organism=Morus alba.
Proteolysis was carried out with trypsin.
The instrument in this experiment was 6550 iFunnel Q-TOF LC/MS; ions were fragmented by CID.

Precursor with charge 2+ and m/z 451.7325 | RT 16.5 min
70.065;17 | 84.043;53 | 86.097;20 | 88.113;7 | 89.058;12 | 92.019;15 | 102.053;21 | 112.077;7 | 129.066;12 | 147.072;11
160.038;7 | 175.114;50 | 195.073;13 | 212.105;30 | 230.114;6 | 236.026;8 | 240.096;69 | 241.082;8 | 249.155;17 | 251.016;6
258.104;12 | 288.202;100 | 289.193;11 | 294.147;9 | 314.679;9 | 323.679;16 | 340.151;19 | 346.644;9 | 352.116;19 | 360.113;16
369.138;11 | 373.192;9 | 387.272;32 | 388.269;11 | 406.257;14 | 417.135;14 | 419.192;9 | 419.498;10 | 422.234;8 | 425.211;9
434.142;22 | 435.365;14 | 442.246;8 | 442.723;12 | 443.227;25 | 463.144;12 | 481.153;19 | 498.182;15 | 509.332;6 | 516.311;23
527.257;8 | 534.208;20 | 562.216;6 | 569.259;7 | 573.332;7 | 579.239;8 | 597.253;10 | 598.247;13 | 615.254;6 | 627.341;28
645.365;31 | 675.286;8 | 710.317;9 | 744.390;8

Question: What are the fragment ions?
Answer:
- imm E-18, 84.04
- imm L/I, 86.10
- a1, 102.05
- a2, 230.11
- b2-18, 240.10
- b2-17, 241.08
- b2, 258.10
- y2, 288.20
- b3-18, 369.14
- y3, 387.27
- precursor-18^2, 442.72
- precursor-17^2, 443.23
- b4-18, 498.18
- y4, 516.31
- b5-18, 597.25
- b5-17, 598.25
- b5, 615.25
- y5-18, 627.34
- y5, 645.37

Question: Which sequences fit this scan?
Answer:
* EQEEVLR (95%)

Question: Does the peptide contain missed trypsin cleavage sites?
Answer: Missed sites: 0.